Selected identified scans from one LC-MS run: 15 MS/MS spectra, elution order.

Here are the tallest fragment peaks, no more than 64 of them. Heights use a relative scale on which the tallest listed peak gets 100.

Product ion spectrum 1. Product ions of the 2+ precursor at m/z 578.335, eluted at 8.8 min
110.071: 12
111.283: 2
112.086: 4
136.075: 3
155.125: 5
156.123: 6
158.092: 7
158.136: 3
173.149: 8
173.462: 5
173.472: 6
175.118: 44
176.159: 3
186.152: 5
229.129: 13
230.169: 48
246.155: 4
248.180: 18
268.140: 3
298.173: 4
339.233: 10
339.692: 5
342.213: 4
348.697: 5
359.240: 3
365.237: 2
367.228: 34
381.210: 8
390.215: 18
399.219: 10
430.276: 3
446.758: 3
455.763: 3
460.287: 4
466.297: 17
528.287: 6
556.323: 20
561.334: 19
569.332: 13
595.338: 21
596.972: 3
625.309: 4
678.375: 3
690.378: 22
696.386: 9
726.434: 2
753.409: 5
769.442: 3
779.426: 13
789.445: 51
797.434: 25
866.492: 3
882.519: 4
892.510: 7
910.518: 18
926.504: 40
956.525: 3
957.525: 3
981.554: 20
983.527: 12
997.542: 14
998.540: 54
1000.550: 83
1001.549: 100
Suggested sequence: [+229.1629]-HVETTLAR - very high, 99%
Assigned peaks: 175.12 is y1 | 246.16 is y2 | 359.24 is y3 | 460.29 is y4 | 561.33 is y5 | 690.38 is y6 | 789.45 is y7 | 367.23 is b1 | 466.30 is b2 | 595.34 is b3 | 696.39 is b4 | 348.70 is b4^2 | 797.43 is b5 | 399.22 is b5^2 | 910.52 is b6 | 455.76 is b6^2 | 981.55 is b7 | 158.09 is y1-17 | 229.13 is y2-17 | 342.21 is y3-17 | 678.38 is b4-18 | 339.69 is b4-18^2 | 779.43 is b5-18 | 390.22 is b5-18^2 | 892.51 is b6-18 | 446.76 is b6-18^2 | 339.23 is a1 | 769.44 is a5 | 882.52 is a6 | 569.33 is precursor-18^2 | 110.07 is immonium H | 112.09 is immonium R-17 | 230.17 is tag ion

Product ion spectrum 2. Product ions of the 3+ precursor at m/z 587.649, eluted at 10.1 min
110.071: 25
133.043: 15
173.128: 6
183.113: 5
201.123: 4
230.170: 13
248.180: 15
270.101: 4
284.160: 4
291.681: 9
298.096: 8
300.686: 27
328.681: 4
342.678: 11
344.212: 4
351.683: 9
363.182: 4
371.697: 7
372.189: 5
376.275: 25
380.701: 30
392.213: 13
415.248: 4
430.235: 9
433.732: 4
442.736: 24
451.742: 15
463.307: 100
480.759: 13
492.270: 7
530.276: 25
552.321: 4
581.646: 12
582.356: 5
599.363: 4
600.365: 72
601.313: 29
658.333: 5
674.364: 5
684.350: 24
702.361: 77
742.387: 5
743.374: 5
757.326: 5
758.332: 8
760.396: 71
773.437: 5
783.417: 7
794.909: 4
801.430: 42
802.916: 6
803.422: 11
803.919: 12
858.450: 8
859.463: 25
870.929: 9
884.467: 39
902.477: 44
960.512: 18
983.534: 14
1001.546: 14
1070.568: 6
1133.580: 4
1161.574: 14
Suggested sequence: [+229.1629]-NADATVTVC[+57.0215]HSK[+229.1629] - very high, 99%
Assigned peaks: 376.28 is y1 | 463.31 is y2 | 600.37 is y3 | 300.69 is y3^2 | 760.40 is y4 | 380.70 is y4^2 | 859.46 is y5 | 430.24 is y5^2 | 960.51 is y6 | 480.76 is y6^2 | 344.21 is b1 | 415.25 is b2 | 530.28 is b3 | 601.31 is b4 | 702.36 is b5 | 801.43 is b6 | 902.48 is b7 | 1001.55 is b8 | 1161.57 is b9 | 582.36 is y3-18 | 291.68 is y3-18^2 | 742.39 is y4-18 | 743.37 is y4-17 | 371.70 is y4-18^2 | 372.19 is y4-17^2 | 684.35 is b5-18 | 783.42 is b6-18 | 884.47 is b7-18 | 983.53 is b8-18 | 674.36 is a5 | 773.44 is a6 | 1133.58 is a9 | 581.65 is precursor-18^3 | 173.13 is int(TV-28) | 183.11 is int(TV-18) | 201.12 is int(TV) | 270.10 is int(C[+57.0215]H-28) | 298.10 is int(C[+57.0215]H) | 110.07 is immonium H | 133.04 is immonium C(cam) | 230.17 is tag ion

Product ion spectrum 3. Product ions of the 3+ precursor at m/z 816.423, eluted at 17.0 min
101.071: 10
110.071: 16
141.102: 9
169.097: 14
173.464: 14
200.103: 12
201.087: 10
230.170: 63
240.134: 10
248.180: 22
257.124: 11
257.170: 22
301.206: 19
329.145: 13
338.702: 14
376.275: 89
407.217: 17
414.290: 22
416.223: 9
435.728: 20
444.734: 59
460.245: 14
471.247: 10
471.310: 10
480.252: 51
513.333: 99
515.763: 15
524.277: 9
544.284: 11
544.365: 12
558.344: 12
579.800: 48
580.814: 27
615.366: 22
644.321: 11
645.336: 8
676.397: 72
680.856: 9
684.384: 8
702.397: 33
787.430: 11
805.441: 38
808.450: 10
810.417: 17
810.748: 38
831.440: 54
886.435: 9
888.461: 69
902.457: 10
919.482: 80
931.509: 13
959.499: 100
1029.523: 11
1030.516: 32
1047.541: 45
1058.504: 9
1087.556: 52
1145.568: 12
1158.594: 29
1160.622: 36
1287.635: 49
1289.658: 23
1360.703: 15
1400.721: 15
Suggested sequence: [+229.1629]-AIGSGSEGAQAELQNEYHK[+229.1629] - very high, 99%
Assigned peaks: 376.28 is y1 | 513.33 is y2 | 257.17 is y2^2 | 676.40 is y3 | 338.70 is y3^2 | 805.44 is y4 | 919.48 is y5 | 460.25 is y5^2 | 1047.54 is y6 | 524.28 is y6^2 | 1160.62 is y7 | 580.81 is y7^2 | 1289.66 is y8 | 645.34 is y8^2 | 1360.70 is y9 | 680.86 is y9^2 | 301.21 is b1 | 414.29 is b2 | 471.31 is b3 | 558.34 is b4 | 615.37 is b5 | 702.40 is b6 | 831.44 is b7 | 888.46 is b8 | 959.50 is b9 | 1087.56 is b10 | 1158.59 is b11 | 1287.64 is b12 | 1400.72 is b13 | 787.43 is y4-18 | 902.46 is y5-17 | 1029.52 is y6-18 | 1030.52 is y6-17 | 515.76 is y6-17^2 | 684.38 is b6-18 | 931.51 is a9 | 810.42 is precursor-18^3 | 810.75 is precursor-17^3 | 200.10 is int(AQ) | 201.09 is int(AE) | 257.12 is int(GAQ) | 329.15 is int(QAE) | 101.07 is immonium Q | 110.07 is immonium H | 230.17 is tag ion

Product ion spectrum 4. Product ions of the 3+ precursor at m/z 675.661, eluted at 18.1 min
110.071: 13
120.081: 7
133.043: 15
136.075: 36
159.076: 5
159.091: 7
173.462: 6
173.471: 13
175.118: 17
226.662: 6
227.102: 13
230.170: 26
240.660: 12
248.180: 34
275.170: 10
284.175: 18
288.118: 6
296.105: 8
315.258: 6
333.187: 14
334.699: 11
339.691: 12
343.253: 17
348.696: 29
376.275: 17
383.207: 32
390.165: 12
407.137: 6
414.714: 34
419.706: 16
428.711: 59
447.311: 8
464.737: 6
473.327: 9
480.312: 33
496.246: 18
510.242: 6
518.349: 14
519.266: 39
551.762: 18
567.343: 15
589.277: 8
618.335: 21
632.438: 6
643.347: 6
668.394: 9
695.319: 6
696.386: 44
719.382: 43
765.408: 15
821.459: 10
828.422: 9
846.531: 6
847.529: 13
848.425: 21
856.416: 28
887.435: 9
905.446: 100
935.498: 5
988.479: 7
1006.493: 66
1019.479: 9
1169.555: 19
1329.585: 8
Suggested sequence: [+229.1629]-IHSEC[+57.0215]YTGETVWSAR - very high, 99%
Assigned peaks: 175.12 is y1 | 333.19 is y3 | 519.27 is y4 | 618.34 is y5 | 719.38 is y6 | 848.43 is y7 | 905.45 is y8 | 1006.49 is y9 | 1169.56 is y10 | 1329.59 is y11 | 343.25 is b1 | 480.31 is b2 | 240.66 is b2^2 | 567.34 is b3 | 284.18 is b3^2 | 696.39 is b4 | 348.70 is b4^2 | 856.42 is b5 | 428.71 is b5^2 | 1019.48 is b6 | 510.24 is b6^2 | 589.28 is b8^2 | 887.44 is y8-18 | 988.48 is y9-18 | 275.17 is b3-18^2 | 339.69 is b4-18^2 | 419.71 is b5-18^2 | 551.76 is b7-18^2 | 695.32 is b10-18^2 | 315.26 is a1 | 668.39 is a4 | 828.42 is a5 | 159.08 is int(TG) | 288.12 is int(TGE) | 110.07 is immonium H | 133.04 is immonium C(cam) | 136.08 is immonium Y | 159.09 is immonium W | 230.17 is tag ion

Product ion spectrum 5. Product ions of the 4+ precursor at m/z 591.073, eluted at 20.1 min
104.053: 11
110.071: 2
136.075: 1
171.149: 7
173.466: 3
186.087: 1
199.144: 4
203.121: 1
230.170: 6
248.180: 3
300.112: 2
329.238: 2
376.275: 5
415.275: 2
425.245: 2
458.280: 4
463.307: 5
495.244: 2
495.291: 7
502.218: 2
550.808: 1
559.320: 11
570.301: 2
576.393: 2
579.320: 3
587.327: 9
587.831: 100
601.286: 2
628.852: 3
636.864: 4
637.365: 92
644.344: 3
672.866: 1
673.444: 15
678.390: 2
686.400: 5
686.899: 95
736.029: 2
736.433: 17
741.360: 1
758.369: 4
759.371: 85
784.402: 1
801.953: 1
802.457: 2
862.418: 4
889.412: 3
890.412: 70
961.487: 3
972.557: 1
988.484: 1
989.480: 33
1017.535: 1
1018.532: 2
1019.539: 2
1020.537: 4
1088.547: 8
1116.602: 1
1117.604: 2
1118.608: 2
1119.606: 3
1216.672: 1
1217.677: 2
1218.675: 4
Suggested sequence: [+229.1629]-VEEGDMVVVGQC[+57.0215]RPLSK[+229.1629] - very high, 99%
Assigned peaks: 376.28 is y1 | 463.31 is y2 | 576.39 is y3 | 673.44 is y4 | 415.28 is y5^2 | 495.29 is y6^2 | 559.32 is y7^2 | 587.83 is y8^2 | 637.37 is y9^2 | 425.25 is y9^3 | 686.90 is y10^2 | 736.43 is y11^2 | 801.95 is y12^2 | 329.24 is b1 | 458.28 is b2 | 587.33 is b3 | 644.34 is b4 | 759.37 is b5 | 890.41 is b6 | 989.48 is b7 | 1088.55 is b8 | 972.56 is y6-17 | 550.81 is y7-17^2 | 579.32 is y8-17^2 | 628.85 is y9-17^2 | 678.39 is y10-17^2 | 741.36 is b5-18 | 862.42 is a6 | 961.49 is a7 | 171.15 is int(VV-28) | 186.09 is int(GQ) | 199.14 is int(VV) | 502.22 is int(GQC[+57.0215]R) | 104.05 is immonium M | 230.17 is tag ion | 802.46 is y12^2 M+1

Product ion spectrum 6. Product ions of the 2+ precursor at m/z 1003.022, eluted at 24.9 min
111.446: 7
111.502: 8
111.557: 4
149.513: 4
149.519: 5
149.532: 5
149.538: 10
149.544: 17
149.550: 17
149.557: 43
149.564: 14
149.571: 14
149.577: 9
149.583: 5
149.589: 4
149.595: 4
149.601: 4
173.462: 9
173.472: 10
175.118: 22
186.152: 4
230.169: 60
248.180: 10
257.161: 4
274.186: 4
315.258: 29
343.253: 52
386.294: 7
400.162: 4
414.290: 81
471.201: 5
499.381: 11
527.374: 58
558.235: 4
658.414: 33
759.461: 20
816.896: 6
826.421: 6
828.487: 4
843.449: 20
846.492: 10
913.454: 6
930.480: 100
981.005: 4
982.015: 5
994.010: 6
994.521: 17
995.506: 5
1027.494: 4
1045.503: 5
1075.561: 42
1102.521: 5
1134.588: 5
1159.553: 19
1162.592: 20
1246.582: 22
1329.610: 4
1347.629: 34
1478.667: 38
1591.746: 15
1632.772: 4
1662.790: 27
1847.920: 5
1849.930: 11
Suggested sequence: [+229.1629]-IAIMTSGGDSPGMNAVVR - very high, 99%
Assigned peaks: 175.12 is y1 | 274.19 is y2 | 843.45 is y8 | 930.48 is y9 | 1045.50 is y10 | 1102.52 is y11 | 1159.55 is y12 | 1246.58 is y13 | 1347.63 is y14 | 1478.67 is y15 | 1591.75 is y16 | 1662.79 is y17 | 343.25 is b1 | 414.29 is b2 | 527.37 is b3 | 658.41 is b4 | 759.46 is b5 | 846.49 is b6 | 1075.56 is b9 | 1162.59 is b10 | 1632.77 is b15 | 257.16 is y2-17 | 826.42 is y8-17 | 913.45 is y9-17 | 1027.49 is y10-18 | 1329.61 is y14-18 | 828.49 is b6-18 | 315.26 is a1 | 386.29 is a2 | 499.38 is a3 | 994.01 is precursor-18^2 | 400.16 is int(PGMN) | 471.20 is int(PGMNA) | 230.17 is tag ion

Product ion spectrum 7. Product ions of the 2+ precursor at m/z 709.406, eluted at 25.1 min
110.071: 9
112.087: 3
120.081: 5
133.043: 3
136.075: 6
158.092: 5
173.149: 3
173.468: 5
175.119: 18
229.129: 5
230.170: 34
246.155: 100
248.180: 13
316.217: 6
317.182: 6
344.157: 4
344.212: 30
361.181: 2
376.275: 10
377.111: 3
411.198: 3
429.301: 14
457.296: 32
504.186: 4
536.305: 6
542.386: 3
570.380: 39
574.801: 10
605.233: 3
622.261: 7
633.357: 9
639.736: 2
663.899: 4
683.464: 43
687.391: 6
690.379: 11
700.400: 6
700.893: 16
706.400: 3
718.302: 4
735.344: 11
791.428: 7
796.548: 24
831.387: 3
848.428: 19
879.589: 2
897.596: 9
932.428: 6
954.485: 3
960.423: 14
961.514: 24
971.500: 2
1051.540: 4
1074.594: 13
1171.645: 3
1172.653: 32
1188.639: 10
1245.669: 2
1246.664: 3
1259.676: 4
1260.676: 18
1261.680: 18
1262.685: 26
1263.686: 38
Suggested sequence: [+229.1629]-NIILLTC[+57.0215]DAR - very high, 99%
Assigned peaks: 175.12 is y1 | 246.16 is y2 | 361.18 is y3 | 622.26 is y5 | 735.34 is y6 | 848.43 is y7 | 961.51 is y8 | 1074.59 is y9 | 344.21 is b1 | 457.30 is b2 | 570.38 is b3 | 683.46 is b4 | 796.55 is b5 | 897.60 is b6 | 1172.65 is b8 | 158.09 is y1-17 | 229.13 is y2-17 | 344.16 is y3-17 | 504.19 is y4-17 | 605.23 is y5-17 | 879.59 is b6-18 | 316.22 is a1 | 429.30 is a2 | 542.39 is a3 | 700.40 is precursor-18^2 | 700.89 is precursor-17^2 | 377.11 is int(TC[+57.0215]D) | 112.09 is immonium R-17 | 133.04 is immonium C(cam) | 230.17 is tag ion

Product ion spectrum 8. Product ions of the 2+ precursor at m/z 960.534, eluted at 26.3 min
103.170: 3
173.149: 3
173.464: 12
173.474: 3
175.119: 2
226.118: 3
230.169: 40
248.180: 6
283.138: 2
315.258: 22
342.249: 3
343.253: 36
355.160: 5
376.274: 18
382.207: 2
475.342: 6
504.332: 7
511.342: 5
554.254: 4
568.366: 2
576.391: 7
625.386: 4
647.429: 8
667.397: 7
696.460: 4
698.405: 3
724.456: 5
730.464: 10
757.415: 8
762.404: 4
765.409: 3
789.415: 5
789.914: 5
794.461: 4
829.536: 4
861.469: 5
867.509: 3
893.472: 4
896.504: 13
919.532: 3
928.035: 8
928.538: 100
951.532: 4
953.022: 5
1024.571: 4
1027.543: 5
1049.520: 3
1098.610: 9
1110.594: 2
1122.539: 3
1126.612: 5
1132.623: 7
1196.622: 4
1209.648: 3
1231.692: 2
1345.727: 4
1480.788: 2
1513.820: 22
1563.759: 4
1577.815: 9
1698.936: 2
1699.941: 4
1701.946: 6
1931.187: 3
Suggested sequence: [+229.1629]-LPAGGVGDMVM[+15.9949]ATVK[+229.1629] - very high, 99%
Assigned peaks: 376.27 is y1 | 475.34 is y2 | 576.39 is y3 | 647.43 is y4 | 794.46 is y5 | 1024.57 is y7 | 1196.62 is y9 | 1577.82 is y14 | 789.42 is y14^2 | 343.25 is b1 | 511.34 is b3 | 568.37 is b4 | 625.39 is b5 | 724.46 is b6 | 896.50 is b8 | 1027.54 is b9 | 1126.61 is b10 | 730.46 is y5-64 | 829.54 is y6-64 | 1132.62 is y9-64 | 1231.69 is y10-64 | 1345.73 is y12-64 | 1513.82 is y14-64 | 757.42 is y14-64^2 | 1209.65 is b11-64 | 315.26 is a1 | 696.46 is a6 | 1098.61 is a10 | 928.54 is precursor-64^2 | 951.53 is precursor-18^2 | 226.12 is int(PAG) | 283.14 is int(PAGG) | 382.21 is int(PAGGV) | 230.17 is tag ion | 789.91 is y14^2 M+1

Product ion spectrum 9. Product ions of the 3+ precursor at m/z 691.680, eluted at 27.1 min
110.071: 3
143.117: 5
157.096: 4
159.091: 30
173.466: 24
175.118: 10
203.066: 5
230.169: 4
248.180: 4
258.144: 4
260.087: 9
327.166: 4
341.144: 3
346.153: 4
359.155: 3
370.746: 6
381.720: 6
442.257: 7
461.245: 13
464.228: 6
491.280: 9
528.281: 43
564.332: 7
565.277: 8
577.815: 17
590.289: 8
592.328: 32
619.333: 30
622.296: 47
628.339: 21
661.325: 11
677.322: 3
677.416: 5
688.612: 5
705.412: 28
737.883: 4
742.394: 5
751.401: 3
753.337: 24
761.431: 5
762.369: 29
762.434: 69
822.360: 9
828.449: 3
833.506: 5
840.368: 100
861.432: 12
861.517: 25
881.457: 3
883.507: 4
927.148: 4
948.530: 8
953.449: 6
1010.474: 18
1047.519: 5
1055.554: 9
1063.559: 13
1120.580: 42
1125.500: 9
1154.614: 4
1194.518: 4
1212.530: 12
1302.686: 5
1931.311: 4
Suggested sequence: [+229.1629]-FNTIGVSDGISMGTTGMR - very high, 99%
Assigned peaks: 175.12 is y1 | 464.23 is y4 | 565.28 is y5 | 622.30 is y6 | 753.34 is y7 | 840.37 is y8 | 953.45 is y9 | 1010.47 is y10 | 1125.50 is y11 | 1212.53 is y12 | 491.28 is b2 | 592.33 is b3 | 705.41 is b4 | 762.43 is b5 | 948.53 is b7 | 1063.56 is b8 | 1120.58 is b9 | 346.15 is y3-17 | 822.36 is y8-18 | 1194.52 is y12-18 | 1302.69 is b11-18 | 564.33 is a3 | 677.42 is a4 | 157.10 is int(GV) | 203.07 is int(SD) | 258.14 is int(GIS) | 260.09 is int(SDG) | 359.16 is int(GVSD) | 230.17 is tag ion

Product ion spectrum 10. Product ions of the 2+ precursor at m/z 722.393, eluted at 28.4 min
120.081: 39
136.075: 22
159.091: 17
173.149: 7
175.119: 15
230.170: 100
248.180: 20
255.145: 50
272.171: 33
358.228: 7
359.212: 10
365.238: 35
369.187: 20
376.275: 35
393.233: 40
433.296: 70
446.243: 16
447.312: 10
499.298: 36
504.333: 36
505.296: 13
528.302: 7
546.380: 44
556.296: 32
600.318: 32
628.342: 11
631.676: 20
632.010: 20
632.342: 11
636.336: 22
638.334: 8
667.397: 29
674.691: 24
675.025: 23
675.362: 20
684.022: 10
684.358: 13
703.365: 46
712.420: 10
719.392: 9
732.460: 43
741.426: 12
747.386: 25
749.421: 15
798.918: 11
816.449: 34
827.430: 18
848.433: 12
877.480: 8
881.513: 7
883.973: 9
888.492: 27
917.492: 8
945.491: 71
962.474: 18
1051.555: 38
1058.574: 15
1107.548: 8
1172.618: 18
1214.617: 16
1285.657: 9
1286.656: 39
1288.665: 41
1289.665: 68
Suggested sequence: [+229.1629]-YYFIEINPR - very high, 99%
Assigned peaks: 175.12 is y1 | 272.17 is y2 | 499.30 is y4 | 628.34 is y5 | 741.43 is y6 | 888.49 is y7 | 1051.56 is y8 | 393.23 is b1 | 556.30 is b2 | 703.37 is b3 | 816.45 is b4 | 945.49 is b5 | 1058.57 is b6 | 1172.62 is b7 | 255.15 is y2-17 | 369.19 is y3-17 | 365.24 is a1 | 528.30 is a2 | 675.36 is a3 | 917.49 is a5 | 120.08 is immonium F | 136.08 is immonium Y | 230.17 is tag ion

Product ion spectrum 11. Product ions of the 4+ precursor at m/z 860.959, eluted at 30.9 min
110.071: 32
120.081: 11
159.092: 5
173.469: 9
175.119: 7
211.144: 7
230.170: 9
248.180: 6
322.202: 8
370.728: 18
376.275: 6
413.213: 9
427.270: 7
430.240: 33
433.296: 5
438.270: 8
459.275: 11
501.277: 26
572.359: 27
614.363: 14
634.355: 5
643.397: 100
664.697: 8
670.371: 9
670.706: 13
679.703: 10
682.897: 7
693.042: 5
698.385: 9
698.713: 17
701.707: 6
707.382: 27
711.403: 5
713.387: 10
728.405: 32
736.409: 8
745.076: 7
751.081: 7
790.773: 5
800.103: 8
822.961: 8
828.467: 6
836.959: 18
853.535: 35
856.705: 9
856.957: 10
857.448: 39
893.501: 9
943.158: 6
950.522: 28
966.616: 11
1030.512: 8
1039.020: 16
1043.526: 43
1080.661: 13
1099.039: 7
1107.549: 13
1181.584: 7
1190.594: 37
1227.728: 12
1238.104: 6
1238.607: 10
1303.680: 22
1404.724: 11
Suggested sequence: [+229.1629]-AASLAPLLNFHGGGHLNHTLFWENLAPASR - very high, 99%
Assigned peaks: 175.12 is y1 | 430.24 is y4 | 501.28 is y5 | 614.36 is y6 | 728.41 is y7 | 857.45 is y8 | 1043.53 is y9 | 1190.59 is y10 | 1303.68 is y11 | 1404.72 is y12 | 1039.02 is y19^2 | 1107.55 is y20^2 | 1238.10 is y22^2 | 459.28 is b3 | 572.36 is b4 | 643.40 is b5 | 853.54 is b7 | 966.62 is b8 | 1080.66 is b9 | 1227.73 is b10 | 682.90 is b11^2 | 711.40 is b12^2 | 836.96 is b15^2 | 893.50 is b16^2 | 950.52 is b17^2 | 679.70 is b18^3 | 713.39 is b19^3 | 751.08 is b20^3 | 800.10 is b21^3 | 943.16 is b24^3 | 413.21 is y4-17 | 1030.51 is y19-17^2 | 1099.04 is y20-17^2 | 856.71 is precursor-17^4 | 211.14 is int(PL) | 438.27 is int(PLLN) | 110.07 is immonium H | 120.08 is immonium F | 159.09 is immonium W | 230.17 is tag ion | 856.96 is precursor-17^4 M+1 | 1238.61 is y22^2 M+1

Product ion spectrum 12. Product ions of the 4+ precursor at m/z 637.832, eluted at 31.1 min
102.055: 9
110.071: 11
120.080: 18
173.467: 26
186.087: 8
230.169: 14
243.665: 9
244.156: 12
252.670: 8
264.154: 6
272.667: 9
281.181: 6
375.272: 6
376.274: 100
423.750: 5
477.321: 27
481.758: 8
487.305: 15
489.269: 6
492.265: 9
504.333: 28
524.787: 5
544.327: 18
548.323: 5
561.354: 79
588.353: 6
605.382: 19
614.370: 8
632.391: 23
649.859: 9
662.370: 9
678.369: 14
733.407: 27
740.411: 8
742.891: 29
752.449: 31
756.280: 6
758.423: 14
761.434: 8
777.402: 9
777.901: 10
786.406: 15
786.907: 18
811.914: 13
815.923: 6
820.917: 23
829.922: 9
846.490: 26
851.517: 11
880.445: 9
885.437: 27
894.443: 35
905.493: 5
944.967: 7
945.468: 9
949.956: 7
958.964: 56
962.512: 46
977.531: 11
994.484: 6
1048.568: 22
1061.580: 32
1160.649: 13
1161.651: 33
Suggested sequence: [+229.1629]-FDLGALMALHGESSEEAGQK[+229.1629] - very high, 99%
Assigned peaks: 376.27 is y1 | 504.33 is y2 | 252.67 is y2^2 | 561.35 is y3 | 281.18 is y3^2 | 632.39 is y4 | 761.43 is y5 | 492.27 is b2 | 662.37 is b4 | 733.41 is b5 | 846.49 is b6 | 977.53 is b7 | 1048.57 is b8 | 1161.65 is b9 | 649.86 is b10^2 | 678.37 is b11^2 | 742.89 is b12^2 | 786.41 is b13^2 | 829.92 is b14^2 | 894.44 is b15^2 | 958.96 is b16^2 | 994.48 is b17^2 | 487.31 is y2-17 | 244.16 is y2-17^2 | 544.33 is y3-17 | 272.67 is y3-17^2 | 777.40 is b13-18^2 | 820.92 is b14-18^2 | 885.44 is b15-18^2 | 949.96 is b16-18^2 | 186.09 is int(GQ) | 102.06 is immonium E | 110.07 is immonium H | 120.08 is immonium F | 230.17 is tag ion | 777.90 is b13-18^2 M+1 | 786.91 is b13^2 M+1

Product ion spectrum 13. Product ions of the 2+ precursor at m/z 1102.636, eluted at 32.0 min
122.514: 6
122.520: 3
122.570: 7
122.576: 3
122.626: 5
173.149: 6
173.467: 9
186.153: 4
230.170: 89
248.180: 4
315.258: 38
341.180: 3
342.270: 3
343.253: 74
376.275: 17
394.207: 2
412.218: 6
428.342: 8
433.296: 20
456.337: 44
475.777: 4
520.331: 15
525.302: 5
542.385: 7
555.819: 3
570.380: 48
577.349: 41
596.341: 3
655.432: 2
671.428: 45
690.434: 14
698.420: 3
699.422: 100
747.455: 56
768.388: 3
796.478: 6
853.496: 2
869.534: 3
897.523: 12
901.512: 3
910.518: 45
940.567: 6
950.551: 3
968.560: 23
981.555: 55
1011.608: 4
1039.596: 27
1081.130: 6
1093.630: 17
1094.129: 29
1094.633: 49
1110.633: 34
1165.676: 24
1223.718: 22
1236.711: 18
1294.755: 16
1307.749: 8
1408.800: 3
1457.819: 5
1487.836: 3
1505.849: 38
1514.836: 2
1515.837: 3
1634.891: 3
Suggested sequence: [+229.1629]-IINEPTAAAIAYGLGSGK[+229.1629] - very high, 99%
Assigned peaks: 376.28 is y1 | 433.30 is y2 | 520.33 is y3 | 577.35 is y4 | 690.43 is y5 | 747.46 is y6 | 910.52 is y7 | 981.56 is y8 | 1094.63 is y9 | 1165.68 is y10 | 1236.71 is y11 | 1307.75 is y12 | 1408.80 is y13 | 1505.85 is y14 | 1634.89 is y15 | 343.25 is b1 | 456.34 is b2 | 570.38 is b3 | 699.42 is b4 | 796.48 is b5 | 897.52 is b6 | 968.56 is b7 | 1039.60 is b8 | 1110.63 is b9 | 1223.72 is b10 | 1294.76 is b11 | 1457.82 is b12 | 1514.84 is b13 | 1487.84 is y14-18 | 950.55 is b7-18 | 315.26 is a1 | 428.34 is a2 | 542.39 is a3 | 671.43 is a4 | 940.57 is a7 | 1011.61 is a8 | 1093.63 is precursor-18^2 | 1094.13 is precursor-17^2 | 341.18 is int(PTAA) | 412.22 is int(PTAAA) | 525.30 is int(PTAAAI) | 230.17 is tag ion | 1515.84 is b13 M+1

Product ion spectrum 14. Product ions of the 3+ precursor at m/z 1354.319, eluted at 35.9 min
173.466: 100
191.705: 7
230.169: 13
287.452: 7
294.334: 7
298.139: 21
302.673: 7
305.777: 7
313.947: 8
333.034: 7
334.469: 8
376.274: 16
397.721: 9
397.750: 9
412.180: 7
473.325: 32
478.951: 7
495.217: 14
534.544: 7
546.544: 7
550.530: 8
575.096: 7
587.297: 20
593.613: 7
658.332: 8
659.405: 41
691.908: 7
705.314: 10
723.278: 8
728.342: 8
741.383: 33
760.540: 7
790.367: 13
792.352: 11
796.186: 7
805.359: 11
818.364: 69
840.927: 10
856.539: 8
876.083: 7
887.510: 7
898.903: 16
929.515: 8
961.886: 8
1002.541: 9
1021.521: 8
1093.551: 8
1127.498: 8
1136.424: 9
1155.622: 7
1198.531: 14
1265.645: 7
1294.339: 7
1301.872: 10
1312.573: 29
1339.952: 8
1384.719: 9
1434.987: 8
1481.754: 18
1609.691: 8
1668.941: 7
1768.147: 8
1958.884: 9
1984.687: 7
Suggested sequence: [+229.1629]-NGADAC[+57.0215]PPDANPAEWMLEVIGAAPGSHTDIDWPK[+229.1629] - high, 90%
Assigned peaks: 376.27 is y1 | 473.33 is y2 | 659.41 is y3 | 887.51 is y5 | 1002.54 is y6 | 1481.75 is y11 | 741.38 is y11^2 | 840.93 is y14^2 | 587.30 is b4 | 658.33 is b5 | 818.36 is b6 | 1127.50 is b9 | 1198.53 is b10 | 1312.57 is b11 | 1609.69 is b14 | 790.37 is a6 | 298.14 is int(PAE) | 412.18 is int(NPAE) | 495.22 is int(PPDAN) | 728.34 is int(PAEWML) | 230.17 is tag ion

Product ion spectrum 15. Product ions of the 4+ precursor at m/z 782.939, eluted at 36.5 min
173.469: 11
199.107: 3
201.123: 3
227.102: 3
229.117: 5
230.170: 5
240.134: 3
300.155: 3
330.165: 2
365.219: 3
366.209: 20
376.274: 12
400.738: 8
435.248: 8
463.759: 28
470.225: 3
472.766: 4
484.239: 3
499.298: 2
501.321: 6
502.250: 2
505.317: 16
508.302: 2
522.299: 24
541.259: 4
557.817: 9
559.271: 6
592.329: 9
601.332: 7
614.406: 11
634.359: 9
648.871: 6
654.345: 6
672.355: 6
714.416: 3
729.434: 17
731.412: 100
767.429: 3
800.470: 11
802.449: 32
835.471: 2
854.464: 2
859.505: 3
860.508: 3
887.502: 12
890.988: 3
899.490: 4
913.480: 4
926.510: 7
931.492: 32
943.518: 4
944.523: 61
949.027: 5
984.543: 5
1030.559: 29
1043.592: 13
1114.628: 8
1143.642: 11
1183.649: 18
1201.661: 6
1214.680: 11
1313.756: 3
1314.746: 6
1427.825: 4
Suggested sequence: [+229.1629]-TGLIDASGVASLLGTTEVAIVEAPEEK[+229.1629] - very high, 99%
Assigned peaks: 376.27 is y1 | 505.32 is y2 | 634.36 is y3 | 731.41 is y4 | 366.21 is y4^2 | 802.45 is y5 | 931.49 is y6 | 1030.56 is y7 | 1143.64 is y8 | 1214.68 is y9 | 1313.76 is y10 | 501.32 is b3 | 614.41 is b4 | 729.43 is b5 | 800.47 is b6 | 887.50 is b7 | 944.52 is b8 | 1043.59 is b9 | 1114.63 is b10 | 1201.66 is b11 | 1314.75 is b12 | 1427.83 is b13 | 913.48 is y6-18 | 648.87 is y10-17^2 | 899.49 is y15-17^2 | 926.51 is b8-18 | 1183.65 is b11-18 | 859.51 is a7 | 199.11 is int(PE-28) | 201.12 is int(SL) | 227.10 is int(PE) | 229.12 is int(ID) | 300.16 is int(IDA) | 330.17 is int(TEV) | 230.17 is tag ion

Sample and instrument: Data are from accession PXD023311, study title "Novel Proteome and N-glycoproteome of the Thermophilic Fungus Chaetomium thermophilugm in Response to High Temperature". Sample species: Thermochaetoides thermophila. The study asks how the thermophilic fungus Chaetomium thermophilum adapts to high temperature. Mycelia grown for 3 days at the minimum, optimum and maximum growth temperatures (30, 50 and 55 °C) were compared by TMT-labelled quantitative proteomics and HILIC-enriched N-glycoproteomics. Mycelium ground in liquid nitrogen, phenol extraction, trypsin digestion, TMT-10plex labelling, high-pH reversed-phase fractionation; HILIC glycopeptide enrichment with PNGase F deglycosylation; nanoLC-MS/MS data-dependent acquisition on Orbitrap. Conditions of this sample: strain: CGMCC 3.17990; material: mycelium; medium: CCM medium; time: 3 days growth; temperature: 30, 50 and 55 °C mixed in one TMT set; fraction: 18. The proteins underwent trypsin digestion. Fragment spectra were generated by HCD and measured on Q Exactive Plus.